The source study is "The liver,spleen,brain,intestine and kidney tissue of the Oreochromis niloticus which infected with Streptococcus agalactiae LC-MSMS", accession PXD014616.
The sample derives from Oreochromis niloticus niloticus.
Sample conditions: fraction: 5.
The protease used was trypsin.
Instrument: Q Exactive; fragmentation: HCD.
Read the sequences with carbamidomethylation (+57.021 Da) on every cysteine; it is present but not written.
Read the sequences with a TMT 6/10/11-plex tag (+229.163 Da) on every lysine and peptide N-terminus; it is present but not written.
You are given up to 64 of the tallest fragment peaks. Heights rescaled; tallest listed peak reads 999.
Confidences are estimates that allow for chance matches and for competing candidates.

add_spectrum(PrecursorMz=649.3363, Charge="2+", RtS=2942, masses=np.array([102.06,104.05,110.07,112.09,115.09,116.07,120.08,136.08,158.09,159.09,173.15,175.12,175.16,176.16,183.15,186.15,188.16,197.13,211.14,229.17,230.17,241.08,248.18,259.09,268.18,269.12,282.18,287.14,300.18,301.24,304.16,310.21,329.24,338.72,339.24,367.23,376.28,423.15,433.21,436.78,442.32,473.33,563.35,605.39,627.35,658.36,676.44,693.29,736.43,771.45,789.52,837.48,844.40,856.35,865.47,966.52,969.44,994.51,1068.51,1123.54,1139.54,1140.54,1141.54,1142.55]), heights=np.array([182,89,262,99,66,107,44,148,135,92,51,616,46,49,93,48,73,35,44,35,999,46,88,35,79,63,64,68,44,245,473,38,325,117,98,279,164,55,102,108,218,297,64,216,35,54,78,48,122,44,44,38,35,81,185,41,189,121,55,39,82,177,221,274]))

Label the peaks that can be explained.
175.12	y1
304.16	y2
433.21	y3
693.29	y5
856.35	y6
969.44	y7
329.24	b1
442.32	b2
605.39	b3
736.43	b4
865.47	b5
994.51	b6
158.09	y1-17
287.14	y2-17
301.24	a1
837.48	a5
966.52	a6
102.06	imm. E
104.05	imm. M
112.09	imm. R-17
136.08	imm. Y
230.17	tag ion

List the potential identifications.
VLYMEEER - 99%

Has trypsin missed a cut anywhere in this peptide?
None were missed.

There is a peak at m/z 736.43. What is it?
m/z 736.43, ion b4, the first 4 residues (VLYM), charge 1+.

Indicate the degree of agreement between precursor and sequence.
-0.5 ppm, based on a calculated m/z of 649.3366.

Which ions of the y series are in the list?
y1, y2, y3, y5, y6 and y7.